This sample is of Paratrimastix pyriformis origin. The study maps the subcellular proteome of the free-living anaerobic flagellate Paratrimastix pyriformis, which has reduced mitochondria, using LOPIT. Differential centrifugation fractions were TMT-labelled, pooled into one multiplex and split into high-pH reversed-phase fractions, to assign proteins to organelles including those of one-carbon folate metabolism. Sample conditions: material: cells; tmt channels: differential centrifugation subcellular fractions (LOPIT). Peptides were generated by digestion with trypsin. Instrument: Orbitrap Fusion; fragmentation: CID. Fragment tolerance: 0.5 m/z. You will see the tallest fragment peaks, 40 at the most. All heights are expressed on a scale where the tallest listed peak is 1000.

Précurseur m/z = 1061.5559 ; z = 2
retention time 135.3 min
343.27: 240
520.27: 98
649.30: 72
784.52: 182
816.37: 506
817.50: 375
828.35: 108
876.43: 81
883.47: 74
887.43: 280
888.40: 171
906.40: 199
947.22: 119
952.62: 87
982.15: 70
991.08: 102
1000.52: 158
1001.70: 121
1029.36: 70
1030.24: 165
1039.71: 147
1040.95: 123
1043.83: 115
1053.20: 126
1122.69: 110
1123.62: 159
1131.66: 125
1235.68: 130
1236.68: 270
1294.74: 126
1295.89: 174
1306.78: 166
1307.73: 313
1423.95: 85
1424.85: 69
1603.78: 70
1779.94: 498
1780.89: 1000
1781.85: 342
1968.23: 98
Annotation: 520.27: y4, 816.37: y8, 887.43: y9, 1000.52: y10, 1131.66: y11, 1294.74: y12, 1779.94: y16, 343.27: b1, 828.35: b5, 1122.69: b7, 1235.68: b8, 1306.78: b9, 888.40: y9 M+1, 1001.70: y10 M+1
ID: [+229.1629]-LPMQEYMIAPAGAPTFR
Assignment confidence: 0.99
PTMs: a TMT 6/10/11-plex tag on the N-terminus | Molecular formula: C94[13C]4H153N22[15N]O25S2 | Calculated mass: 2121.0954 Da | Mass error: +0.9 ppm | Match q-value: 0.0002 | From protein: phosphopyruvate hydratase (PAPYR_1396, A0SNX4) | Location: 162-178 | Organism: Paratrimastix pyriformis | Order not fixed by the main ion series: P2-E5, P10-A13, P14-R17